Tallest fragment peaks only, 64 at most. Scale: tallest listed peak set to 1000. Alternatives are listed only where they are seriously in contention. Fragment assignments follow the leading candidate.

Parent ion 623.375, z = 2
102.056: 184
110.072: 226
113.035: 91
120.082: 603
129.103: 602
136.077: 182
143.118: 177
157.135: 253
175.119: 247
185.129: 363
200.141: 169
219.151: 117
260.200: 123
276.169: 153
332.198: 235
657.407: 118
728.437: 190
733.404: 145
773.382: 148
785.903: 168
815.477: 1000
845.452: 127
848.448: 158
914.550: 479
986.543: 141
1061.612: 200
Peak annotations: y1 (175.119) | y6 (657.407) | y7 (728.437) | y8 (815.477) | y9 (914.550) | y10 (1061.612) | b2 (185.129) | b3 (332.198) | a2 (157.135) | imm F (120.082)
Possible peptides: {"ALFVSALNALAR": "confident, 99%"}
Modified residues: none; Elemental formula: C57H96N16O15; Calculated monoisotopic mass: 1244.7241 Da; Share of listed intensity explained: 56%; Bond coverage: 6 of 11; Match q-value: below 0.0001; Protein: Heavy-metal chelation domain protein (DEACI_0595, A0A8S0W6L2); Residues: 97-108; Taxon: Acididesulfobacillus acetoxydans; Measured neutral mass: 1244.735 Da

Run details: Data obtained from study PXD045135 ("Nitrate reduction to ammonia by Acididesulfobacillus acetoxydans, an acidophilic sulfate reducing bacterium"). Organism(s): Acididesulfobacillus acetoxydans. Sample conditions: strain: DSM 29876; material: cells; medium: anoxic basal medium with glycerol and yeast extract; time: mid-exponential phase; treatment: nitrate as electron acceptor (20 mM nitrate). Enzyme used for proteolysis: trypsin. Spectra were acquired by HCD fragmentation; the instrument was Orbitrap Exploris 480.